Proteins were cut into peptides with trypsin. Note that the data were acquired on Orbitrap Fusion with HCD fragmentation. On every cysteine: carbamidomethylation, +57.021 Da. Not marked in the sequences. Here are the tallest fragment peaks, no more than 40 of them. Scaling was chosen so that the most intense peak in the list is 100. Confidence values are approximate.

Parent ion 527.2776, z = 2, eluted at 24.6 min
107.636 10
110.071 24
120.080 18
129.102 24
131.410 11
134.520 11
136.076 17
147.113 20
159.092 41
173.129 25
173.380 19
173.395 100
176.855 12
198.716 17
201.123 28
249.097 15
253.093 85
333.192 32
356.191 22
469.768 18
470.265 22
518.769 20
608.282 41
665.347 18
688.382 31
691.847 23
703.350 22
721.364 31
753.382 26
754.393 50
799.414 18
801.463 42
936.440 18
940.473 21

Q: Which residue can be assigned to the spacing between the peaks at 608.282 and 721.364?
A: The peaks are 113.082 apart, matching leucine or isoleucine (L/I) with residue mass 113.084.

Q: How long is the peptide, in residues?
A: Length: 8 residues.

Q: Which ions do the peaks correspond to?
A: 147.113 -> y_1 | 333.192 -> y_2 | 688.382 -> y_5 | 801.463 -> y_6 | 469.768 -> y_7 2+ | 253.093 -> b_2 | 608.282 -> b_5 | 721.364 -> b_6 | 129.102 -> y_1-H2O | 703.350 -> b_6-H2O | 518.769 -> precursor-NH3 2+ | 356.191 -> internal LNQ | 110.071 -> H immonium | 159.092 -> W immonium

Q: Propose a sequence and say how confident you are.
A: DHLNQIWK - 99%

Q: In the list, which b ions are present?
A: b2, b5 and b6.

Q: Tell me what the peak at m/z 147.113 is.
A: The ion observed at m/z 147.113 is y_1. It represents the last residue (K), charge 1+.

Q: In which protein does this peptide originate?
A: Transcription termination factor Rho (rho, A0A0D8FWA6), residues 545 to 552.